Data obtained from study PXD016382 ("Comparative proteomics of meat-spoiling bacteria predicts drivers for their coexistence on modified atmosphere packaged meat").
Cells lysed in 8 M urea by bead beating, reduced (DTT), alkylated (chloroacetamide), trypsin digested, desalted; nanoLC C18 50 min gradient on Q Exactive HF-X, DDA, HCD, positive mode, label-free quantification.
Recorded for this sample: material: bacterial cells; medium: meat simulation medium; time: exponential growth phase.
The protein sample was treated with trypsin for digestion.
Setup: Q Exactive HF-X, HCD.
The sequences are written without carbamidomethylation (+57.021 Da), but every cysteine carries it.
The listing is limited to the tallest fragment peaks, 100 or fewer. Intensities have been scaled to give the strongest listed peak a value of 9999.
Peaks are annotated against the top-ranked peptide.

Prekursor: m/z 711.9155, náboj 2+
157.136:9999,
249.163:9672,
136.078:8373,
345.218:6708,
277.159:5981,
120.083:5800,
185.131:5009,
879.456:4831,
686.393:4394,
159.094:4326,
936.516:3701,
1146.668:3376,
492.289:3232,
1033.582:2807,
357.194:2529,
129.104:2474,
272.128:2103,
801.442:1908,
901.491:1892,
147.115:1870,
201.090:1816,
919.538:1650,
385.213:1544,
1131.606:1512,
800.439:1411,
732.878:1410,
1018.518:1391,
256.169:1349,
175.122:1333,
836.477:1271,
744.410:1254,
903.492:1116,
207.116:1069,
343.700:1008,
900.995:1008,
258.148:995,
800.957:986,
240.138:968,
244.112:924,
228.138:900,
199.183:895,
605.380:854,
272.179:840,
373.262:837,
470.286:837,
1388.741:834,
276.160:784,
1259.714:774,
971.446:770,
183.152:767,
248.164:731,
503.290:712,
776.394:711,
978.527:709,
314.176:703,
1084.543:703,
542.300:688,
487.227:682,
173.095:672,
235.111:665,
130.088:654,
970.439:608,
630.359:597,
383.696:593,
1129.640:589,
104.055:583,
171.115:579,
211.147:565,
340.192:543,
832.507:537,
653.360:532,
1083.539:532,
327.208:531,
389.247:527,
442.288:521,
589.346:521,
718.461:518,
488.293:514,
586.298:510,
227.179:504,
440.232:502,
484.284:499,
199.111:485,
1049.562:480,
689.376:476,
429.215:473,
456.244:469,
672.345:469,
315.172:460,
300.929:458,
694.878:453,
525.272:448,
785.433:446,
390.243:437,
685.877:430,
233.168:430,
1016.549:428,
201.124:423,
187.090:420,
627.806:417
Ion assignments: a_2 at 249.163, immonium Y at 136.078, y_3 at 345.218, b_2 at 277.159, immonium F at 120.083, y_10 at 1146.668, y_4 at 492.289, y_9 at 1033.582, y_1-H2O at 129.104, y_1 at 147.115, y_8 at 919.538, b_7-H2O at 800.439, y_5 at 605.380, y_2 at 248.164, y_1-NH3 at 130.088, y_10-NH3 at 1129.640, y_7 at 832.507, y_3-H2O at 327.208, y_6 at 718.461, LNSN internal at 429.215, LNS internal at 315.172, b_3 at 390.243, y_9-NH3 at 1016.549
Ranking:
- YLLNSNLLFPTK	99%
Mods: none
Precursor mass error: +17.3 ppm
Cleavages seen: 10 of 11
Measured neutral mass: 1421.816 Da
Apparently also in the isolation window: YADDKVMFLFTNPTDVVR (3+, m/z 711.03): y_1 at 175.122, b_2 at 235.111, y_3 at 373.262, y_4 at 488.293, y_6 at 686.393, y_8 at 901.491, b_9 at 1083.539